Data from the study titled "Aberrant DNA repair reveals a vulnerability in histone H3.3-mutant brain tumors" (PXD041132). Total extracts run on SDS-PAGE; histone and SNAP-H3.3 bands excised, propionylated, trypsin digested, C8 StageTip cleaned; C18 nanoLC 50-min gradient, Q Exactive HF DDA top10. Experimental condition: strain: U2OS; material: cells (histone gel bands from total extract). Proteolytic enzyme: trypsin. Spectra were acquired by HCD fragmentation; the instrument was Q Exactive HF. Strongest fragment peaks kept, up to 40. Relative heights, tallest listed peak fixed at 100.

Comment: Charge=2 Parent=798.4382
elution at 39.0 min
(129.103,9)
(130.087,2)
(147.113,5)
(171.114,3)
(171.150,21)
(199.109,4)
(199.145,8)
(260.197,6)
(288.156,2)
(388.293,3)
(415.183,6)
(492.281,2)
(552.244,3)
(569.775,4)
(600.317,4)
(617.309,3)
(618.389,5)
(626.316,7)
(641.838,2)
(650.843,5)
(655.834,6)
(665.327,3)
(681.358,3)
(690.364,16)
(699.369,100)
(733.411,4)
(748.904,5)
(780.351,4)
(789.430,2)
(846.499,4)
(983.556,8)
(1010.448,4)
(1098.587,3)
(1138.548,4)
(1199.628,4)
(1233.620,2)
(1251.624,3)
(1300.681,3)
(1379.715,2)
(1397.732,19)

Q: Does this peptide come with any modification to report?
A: Modifications to report: none.

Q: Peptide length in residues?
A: Number of residues: 14.

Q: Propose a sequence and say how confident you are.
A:
1. VVPTTDHIDTEKLK - confident

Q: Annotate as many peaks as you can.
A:
* 147.113 = y1
* 260.197 = y2
* 388.293 = y3
* 618.389 = y5
* 733.411 = y6
* 846.499 = y7
* 983.556 = y8
* 492.281 = y8++
* 1098.587 = y9
* 1199.628 = y10
* 600.317 = y10++
* 1300.681 = y11
* 650.843 = y11++
* 1397.732 = y12
* 699.369 = y12++
* 748.904 = y13++
* 199.145 = b2
* 129.103 = y1-H2O
* 130.087 = y1-NH3
* 641.838 = y11-H2O++
* 1379.715 = y12-H2O
* 690.364 = y12-H2O++
* 171.150 = a2
* 789.430 = precursor-H2O++
* 171.114 = int. PT-CO
* 199.109 = int. PT
* 415.183 = int. PTTD
* 552.244 = int. PTTDH
* 665.327 = int. PTTDHI

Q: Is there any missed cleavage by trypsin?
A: 1, C-terminal to K12.

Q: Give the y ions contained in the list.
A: y1, y2, y3, y5, y6, y7, y8, y9, y10, y11, y12 and y13.

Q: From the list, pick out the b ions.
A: b2.